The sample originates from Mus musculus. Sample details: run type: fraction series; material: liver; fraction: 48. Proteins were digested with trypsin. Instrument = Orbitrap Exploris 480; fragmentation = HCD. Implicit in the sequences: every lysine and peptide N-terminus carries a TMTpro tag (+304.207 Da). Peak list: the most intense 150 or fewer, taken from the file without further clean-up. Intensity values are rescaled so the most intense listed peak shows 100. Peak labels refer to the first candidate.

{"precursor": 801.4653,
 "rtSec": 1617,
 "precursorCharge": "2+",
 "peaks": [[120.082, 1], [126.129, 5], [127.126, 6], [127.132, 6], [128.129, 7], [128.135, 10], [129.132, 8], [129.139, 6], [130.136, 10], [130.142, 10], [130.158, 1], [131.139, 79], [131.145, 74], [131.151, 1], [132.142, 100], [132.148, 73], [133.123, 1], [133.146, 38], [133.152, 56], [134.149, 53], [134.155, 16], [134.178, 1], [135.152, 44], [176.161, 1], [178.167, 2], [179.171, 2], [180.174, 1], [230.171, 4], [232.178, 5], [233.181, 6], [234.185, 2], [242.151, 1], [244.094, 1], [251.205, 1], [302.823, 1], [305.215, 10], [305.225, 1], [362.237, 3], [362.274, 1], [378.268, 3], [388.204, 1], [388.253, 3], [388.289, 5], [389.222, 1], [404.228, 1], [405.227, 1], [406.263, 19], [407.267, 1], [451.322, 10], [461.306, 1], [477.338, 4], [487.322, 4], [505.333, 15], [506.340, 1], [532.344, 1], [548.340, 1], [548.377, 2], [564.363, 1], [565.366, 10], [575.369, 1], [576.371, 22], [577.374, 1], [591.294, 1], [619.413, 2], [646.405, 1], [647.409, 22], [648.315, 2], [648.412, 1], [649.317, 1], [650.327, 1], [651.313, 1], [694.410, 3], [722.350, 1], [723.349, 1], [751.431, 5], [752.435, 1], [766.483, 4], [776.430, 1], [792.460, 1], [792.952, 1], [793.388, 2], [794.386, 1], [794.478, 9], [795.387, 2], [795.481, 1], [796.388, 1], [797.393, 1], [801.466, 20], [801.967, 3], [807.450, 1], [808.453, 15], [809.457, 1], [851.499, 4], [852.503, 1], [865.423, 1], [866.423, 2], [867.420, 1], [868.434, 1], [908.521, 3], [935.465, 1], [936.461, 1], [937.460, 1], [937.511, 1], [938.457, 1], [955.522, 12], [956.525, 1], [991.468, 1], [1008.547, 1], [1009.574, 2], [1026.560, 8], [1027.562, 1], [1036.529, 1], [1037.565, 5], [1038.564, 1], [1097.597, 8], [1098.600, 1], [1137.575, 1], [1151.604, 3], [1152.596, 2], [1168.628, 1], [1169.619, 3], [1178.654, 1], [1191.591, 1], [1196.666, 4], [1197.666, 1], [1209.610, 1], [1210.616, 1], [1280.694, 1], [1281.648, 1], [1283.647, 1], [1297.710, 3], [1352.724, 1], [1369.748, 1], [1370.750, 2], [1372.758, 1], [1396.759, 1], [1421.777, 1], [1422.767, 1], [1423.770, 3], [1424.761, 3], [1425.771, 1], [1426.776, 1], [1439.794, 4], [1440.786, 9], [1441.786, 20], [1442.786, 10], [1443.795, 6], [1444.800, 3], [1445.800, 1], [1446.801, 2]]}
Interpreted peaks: 451.32: y1 +K, 565.37: y2 +N, 694.41: y3 +E, 751.43: y4 +G, 808.45: y5 +G, 955.52: y6 +F, 1026.56: y7 +A, 1097.60: y8 +A, 1196.67: y9 +V, 406.26: b1 +T, 505.33: b2 +V, 576.37: b3 +A, 647.41: b4 +A, 794.48: b5 +F, 851.50: b6 +G, 908.52: b7 +G, 1037.57: b8 +E, 1151.60: b9 +N, 548.34: y2-NH3, 937.51: y6-H2O, 1008.55: y7-H2O, 1178.65: y9-H2O, 487.32: b2-H2O, 378.27: a1, 477.34: a2, 548.38: a3, 619.41: a4, 766.48: a5, 1009.57: a8, 792.46: precursor-H2O^2, 792.95: precursor-NH3^2, 801.47: precursor^2, 242.15: int. VAA, 244.09: int. EN, 389.22: int. VAAF, 120.08: imm(F), 305.22: whole tag, 126.13: reporter, 127.13: reporter, 127.13: reporter, 128.13: reporter, 128.14: reporter, 129.13: reporter, 129.14: reporter, 130.14: reporter, 130.14: reporter, 131.14: reporter, 131.15: reporter, 131.15: reporter, 132.14: reporter, 132.15: reporter, 133.15: reporter, 133.15: reporter, 134.15: reporter, 134.16: reporter, 135.15: reporter, 407.27: b1 13C, 506.34: b2 13C, 577.37: b3 13C, 648.41: b4 13C, 752.44: y4 13C, 795.48: b5 13C, 801.97: precursor^2 13C, 809.46: y5 13C, 852.50: b6 13C, 956.53: y6 13C, 1027.56: y7 13C, 1038.56: b8 13C, 1098.60: y8 13C, 1197.67: y9 13C
Possible sequences: {"TVAAFGGENK": "99%"}
Mods: only the fixed ones
Chemical formula: C59[13C]14H118N14[15N]4O21
Mass error: +5.6 ppm
Protein's organism: Mus musculus
Order not fixed by the main ion series: none